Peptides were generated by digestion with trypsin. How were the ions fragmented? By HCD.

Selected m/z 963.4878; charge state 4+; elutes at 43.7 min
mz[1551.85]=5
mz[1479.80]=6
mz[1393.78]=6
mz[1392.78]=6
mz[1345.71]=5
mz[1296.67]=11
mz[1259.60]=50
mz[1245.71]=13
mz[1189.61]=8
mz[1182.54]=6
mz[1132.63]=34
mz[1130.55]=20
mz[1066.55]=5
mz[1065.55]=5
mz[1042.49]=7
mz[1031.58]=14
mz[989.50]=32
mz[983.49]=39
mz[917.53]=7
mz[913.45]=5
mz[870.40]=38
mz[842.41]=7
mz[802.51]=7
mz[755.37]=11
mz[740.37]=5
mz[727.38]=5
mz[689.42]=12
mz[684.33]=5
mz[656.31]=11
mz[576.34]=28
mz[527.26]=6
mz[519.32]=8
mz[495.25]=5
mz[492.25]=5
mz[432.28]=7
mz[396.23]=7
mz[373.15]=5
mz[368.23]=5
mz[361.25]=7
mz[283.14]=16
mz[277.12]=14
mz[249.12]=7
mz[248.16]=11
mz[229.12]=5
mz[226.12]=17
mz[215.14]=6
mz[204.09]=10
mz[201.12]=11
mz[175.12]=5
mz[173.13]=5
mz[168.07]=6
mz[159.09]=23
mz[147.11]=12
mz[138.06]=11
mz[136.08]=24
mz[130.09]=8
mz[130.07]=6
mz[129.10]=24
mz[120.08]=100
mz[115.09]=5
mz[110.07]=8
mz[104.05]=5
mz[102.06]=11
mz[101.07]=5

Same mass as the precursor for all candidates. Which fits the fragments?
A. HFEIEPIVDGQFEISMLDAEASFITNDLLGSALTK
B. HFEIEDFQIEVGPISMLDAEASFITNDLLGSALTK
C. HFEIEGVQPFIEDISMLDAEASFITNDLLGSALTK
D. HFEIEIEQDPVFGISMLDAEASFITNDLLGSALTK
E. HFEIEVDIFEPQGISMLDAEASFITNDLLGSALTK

Candidate E, HFEIEVDIFEPQGISMLDAEASFITNDLLGSALTK. Count of matched b and y ions: 16 for A, 16 for B, 16 for C, 16 for D and 23 for E.

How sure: 99%
Fragment matches: 120.08 imm(F), 1259.60 b10, 983.49 b8, 870.40 b7, 1132.63 y11, 576.34 y6, 129.10 y1-H2O, 1130.55 b9, 226.12 int. PQ, 283.14 int. PQG, 1031.58 y10, 277.12 int. FE, 1245.71 y12, 147.11 y1, 689.42 y7, 201.12 int. IS, 1296.67 y25²⁺, 248.16 y2, 656.31 b5, 102.06 imm(E), 755.37 b6, 110.07 imm(H), 519.32 y5, 130.09 y1-NH3, 249.12 int. FE-CO, 842.41 a7, 361.25 y3, 802.51 y8, 917.53 y9, 1042.49 b18-NH3²⁺, 432.28 y4, 396.23 int. PQGI, 527.26 b4, 1393.78 y13 isotope, 215.14 int. IT, 1479.80 y14, 1392.78 y13, 229.12 int. EV, 727.38 a6, 101.07 imm(Q), 104.05 imm(M), 173.13 int. IS-CO, 492.25 b8²⁺